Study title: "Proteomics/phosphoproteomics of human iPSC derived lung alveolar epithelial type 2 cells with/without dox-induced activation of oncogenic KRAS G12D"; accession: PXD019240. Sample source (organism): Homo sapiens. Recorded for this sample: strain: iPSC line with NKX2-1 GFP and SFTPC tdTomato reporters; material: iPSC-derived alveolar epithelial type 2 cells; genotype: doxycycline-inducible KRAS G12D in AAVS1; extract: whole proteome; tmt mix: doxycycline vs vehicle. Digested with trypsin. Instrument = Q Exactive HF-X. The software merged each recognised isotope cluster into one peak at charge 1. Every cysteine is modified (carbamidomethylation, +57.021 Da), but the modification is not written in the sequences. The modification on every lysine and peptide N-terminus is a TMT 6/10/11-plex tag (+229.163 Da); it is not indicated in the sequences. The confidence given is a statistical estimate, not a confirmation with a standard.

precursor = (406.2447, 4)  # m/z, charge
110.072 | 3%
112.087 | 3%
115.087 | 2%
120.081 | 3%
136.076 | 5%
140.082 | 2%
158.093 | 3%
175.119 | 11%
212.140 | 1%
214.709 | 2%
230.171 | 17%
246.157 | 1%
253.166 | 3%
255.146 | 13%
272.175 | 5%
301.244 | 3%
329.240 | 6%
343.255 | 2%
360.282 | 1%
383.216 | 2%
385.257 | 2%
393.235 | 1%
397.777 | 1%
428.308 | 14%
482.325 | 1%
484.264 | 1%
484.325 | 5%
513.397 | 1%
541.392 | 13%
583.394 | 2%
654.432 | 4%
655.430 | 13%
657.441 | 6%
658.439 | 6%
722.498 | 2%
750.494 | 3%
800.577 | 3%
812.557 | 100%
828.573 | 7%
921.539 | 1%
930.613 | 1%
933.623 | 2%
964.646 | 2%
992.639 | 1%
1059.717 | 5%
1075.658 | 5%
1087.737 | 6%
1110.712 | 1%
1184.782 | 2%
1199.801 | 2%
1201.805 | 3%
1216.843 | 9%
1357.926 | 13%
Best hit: LQKYFTHAR (90%)
Mods: only the fixed ones
Chemical formula: C70[13C]8H122N18[15N]2O17
Calculated mass: 1620.9506 Da
Precursor mass error: -0.6 ppm
Protein: Mitochondrial mRNA pseudouridine synthase RPUSD3 (RPUSD3, Q6P087)
Protein positions: 154-162
Taxon: Homo sapiens
Residues the ladder does not order: Q2-K3, Y4-F5
Fragment assignments:
110.072 imm(H)
112.087 imm(R-NH3)
120.081 imm(F)
136.076 imm(Y)
158.093 y1-NH3
175.119 y1
230.171 cleaved tag
246.157 y2
343.255 b1
383.216 y3
484.264 y4
800.577 a3
828.573 b3